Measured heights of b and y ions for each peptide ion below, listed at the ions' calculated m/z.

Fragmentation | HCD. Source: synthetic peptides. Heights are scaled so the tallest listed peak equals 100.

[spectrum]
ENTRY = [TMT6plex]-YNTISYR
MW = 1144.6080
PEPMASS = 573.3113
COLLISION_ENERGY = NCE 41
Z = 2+
175.119	100% <y1>
338.182	13% <y2>
393.234	30% <b1>
425.214	14% <y3>
507.276	52% <b2>
538.298	13% <y4>
608.324	95% <b3>
639.346	10% <y5>
721.408	27% <b4>
753.389	19% <y6>
808.440	23% <b5>

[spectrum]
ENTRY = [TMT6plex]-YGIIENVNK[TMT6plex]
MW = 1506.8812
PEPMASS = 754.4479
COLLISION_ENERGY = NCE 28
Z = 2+
376.276	52% <y1>
393.234	88% <b1>
450.255	45% <b2>
490.319	64% <y2>
563.339	100% <b3>
589.387	24% <y3>
676.423	62% <b4>
703.430	59% <y4>
805.466	45% <b5>
832.473	51% <y5>
919.509	21% <b6>
945.557	52% <y6>
1018.577	20% <b7>
1058.641	8% <y7>
1115.662	40% <y8>
1132.620	13% <b8>

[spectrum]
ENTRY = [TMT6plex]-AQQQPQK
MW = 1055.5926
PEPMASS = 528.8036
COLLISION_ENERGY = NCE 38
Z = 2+
147.113	16% <y1>
275.171	7% <y2>
301.207	15% <b1>
372.224	47% <y3>
429.266	37% <b2>
557.324	56% <b3>
685.383	100% <b4>

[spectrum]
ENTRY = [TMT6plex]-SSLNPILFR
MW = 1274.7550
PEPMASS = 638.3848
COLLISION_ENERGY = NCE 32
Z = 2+
175.119	63% <y1>
317.202	17% <b1>
322.187	7% <y2>
404.234	14% <b2>
435.271	6% <y3>
517.318	16% <b3>
548.355	1% <y4>
631.361	100% <b4>
645.408	21% <y5>
728.414	8% <b5>
759.451	12% <y6>
841.498	38% <b6>
872.535	9% <y7>
954.582	29% <b7>
959.567	17% <y8>
1101.651	14% <b8>

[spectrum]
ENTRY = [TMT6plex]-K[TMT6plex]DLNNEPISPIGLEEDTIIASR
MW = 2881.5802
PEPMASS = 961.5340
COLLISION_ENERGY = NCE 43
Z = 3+
175.119	35% <y1>
262.151	12% <y2>
294.218	5% <b1^2+>
333.188	17% <y3>
351.731	100% <b2^2+>
408.273	15% <b3^2+>
446.272	15% <y4>
465.295	48% <b4^2+>
522.316	85% <b5^2+>
559.356	8% <y5>
586.837	90% <b6^2+>
587.428	15% <b1>
635.364	60% <b7^2+>
660.404	77% <y6>
691.906	9% <b8^2+>
702.455	42% <b2>
735.422	4% <b9^2+>
775.431	19% <y7>
815.539	7% <b3>
904.473	17% <y8>
929.582	18% <b4>
1033.516	13% <y9>
1034.531	8% <y19^2+>
1043.625	18% <b5>
1146.600	7% <y10>
1172.668	16% <b6>
1203.622	28% <y11>
1269.720	3% <b7>
1316.706	9% <y12>
1413.758	15% <y13>
1500.790	7% <y14>

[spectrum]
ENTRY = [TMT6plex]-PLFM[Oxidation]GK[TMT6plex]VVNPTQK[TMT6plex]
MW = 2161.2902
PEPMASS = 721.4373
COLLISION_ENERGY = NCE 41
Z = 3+
327.223	6% <b1>
351.721	5% <y4^2+>
376.276	74% <y1>
440.307	70% <b2>
504.334	42% <y2>
574.849	10% <b6^2+>
587.375	36% <b3>
605.382	19% <y3>
624.383	6% <b7^2+>
673.917	3% <b8^2+>
686.440	5% <y8^2+>
702.435	100% <y4>
714.951	12% <y9^2+>
730.939	3% <b9^2+>
734.411	2% <b4>
816.478	38% <y5>
829.989	12% <b11^2+>
862.003	2% <y11^2+>
915.546	18% <y6>
1014.615	8% <y7>

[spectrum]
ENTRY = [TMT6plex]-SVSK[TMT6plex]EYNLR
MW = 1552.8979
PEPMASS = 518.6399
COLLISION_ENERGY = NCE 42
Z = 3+
175.119	100% <y1>
288.203	12% <y2>
317.202	23% <b1>
402.246	6% <y3>
416.271	15% <b2>
430.784	37% <b4^2+>
495.305	87% <b5^2+>
503.303	9% <b3>
526.309	6% <y6^2+>
565.309	24% <y4>
569.825	10% <y7^2+>
576.837	33% <b6^2+>
619.359	14% <y8^2+>
633.858	63% <b7^2+>
690.400	36% <b8^2+>
694.352	10% <y5>

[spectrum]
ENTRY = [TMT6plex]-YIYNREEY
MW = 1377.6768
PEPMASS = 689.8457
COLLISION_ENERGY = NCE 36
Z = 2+
182.081	25% <y1>
393.234	81% <b1>
470.266	23% <b5^2+>
506.318	100% <b2>
534.787	16% <b6^2+>
596.267	10% <y4>
599.309	23% <b7^2+>
669.381	57% <b3>
710.310	23% <y5>
783.424	33% <b4>
873.374	29% <y6>
939.525	5% <b5>
986.458	49% <y7>